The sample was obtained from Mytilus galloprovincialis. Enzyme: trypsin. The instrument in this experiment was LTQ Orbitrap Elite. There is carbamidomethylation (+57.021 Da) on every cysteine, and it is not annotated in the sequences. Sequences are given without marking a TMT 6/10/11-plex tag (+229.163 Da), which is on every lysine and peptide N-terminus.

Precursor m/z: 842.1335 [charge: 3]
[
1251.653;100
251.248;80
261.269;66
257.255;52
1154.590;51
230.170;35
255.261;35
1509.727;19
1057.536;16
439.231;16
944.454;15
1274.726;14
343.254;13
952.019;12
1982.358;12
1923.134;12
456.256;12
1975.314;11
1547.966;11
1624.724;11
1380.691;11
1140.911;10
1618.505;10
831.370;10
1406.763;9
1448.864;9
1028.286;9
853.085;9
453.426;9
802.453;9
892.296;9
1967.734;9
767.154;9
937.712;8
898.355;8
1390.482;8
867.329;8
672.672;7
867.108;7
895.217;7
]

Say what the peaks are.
{"1251.653": "y11", "1154.590": "y10", "230.170": "cleaved tag", "1509.727": "y13", "1057.536": "y9", "439.231": "y4-NH3", "944.454": "y8", "343.254": "b1", "456.256": "y4", "1380.691": "y12", "831.370": "y7"}

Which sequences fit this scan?
ITVKDEEPPIITNCPPSR
How sure: very high